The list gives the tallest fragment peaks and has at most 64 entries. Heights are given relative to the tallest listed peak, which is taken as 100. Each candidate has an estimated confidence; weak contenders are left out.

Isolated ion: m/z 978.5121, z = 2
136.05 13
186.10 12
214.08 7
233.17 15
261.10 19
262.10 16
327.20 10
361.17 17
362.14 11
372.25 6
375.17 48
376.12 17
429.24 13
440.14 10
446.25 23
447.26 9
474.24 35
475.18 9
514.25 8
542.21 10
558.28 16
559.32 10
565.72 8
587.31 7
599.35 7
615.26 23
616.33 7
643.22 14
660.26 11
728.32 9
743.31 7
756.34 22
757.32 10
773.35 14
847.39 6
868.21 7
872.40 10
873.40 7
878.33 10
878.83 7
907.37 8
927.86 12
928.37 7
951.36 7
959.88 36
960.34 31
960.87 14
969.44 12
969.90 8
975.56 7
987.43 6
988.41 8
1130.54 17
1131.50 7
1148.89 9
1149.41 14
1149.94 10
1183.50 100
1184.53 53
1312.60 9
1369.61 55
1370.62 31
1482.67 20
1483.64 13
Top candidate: IFNVLGEPVDEQGPVNTK (secure)
Chemical formula: C87H138N22O29 | Calculated mass: 1955.0000 Da | Intensity explained: 58% | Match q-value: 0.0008 | Observed mass: 1955.010 Da | Order not fixed by the main ion series: I1-F2, P8-V9, P14-V15, N16-K18
Peak assignments: [(233.17, "a2"), (261.10, "b2"), (362.14, "y3"), (375.17, "b3"), (376.12, "b3 isotope"), (446.25, "a4"), (474.24, "b4"), (475.18, "b4 isotope"), (558.28, "y5"), (587.31, "b5"), (615.26, "y6"), (743.31, "y7"), (756.34, "b7-NH3"), (757.32, "b7-NH3 isotope"), (773.35, "b7"), (872.40, "y8"), (873.40, "y8 isotope"), (951.36, "b9-H2O"), (987.43, "y9"), (1183.50, "y11"), (1184.53, "y11 isotope"), (1312.60, "y12"), (1369.61, "y13"), (1370.62, "y13 isotope"), (1482.67, "y14"), (1483.64, "y14 isotope")]

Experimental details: Experimental condition: organism: marine plankton community; material: filtered near-surface seawater particles. The enzyme used for digestion was trypsin. The instrument in this experiment was Orbitrap Fusion. Fragment m/z values are accurate only to about 0.5.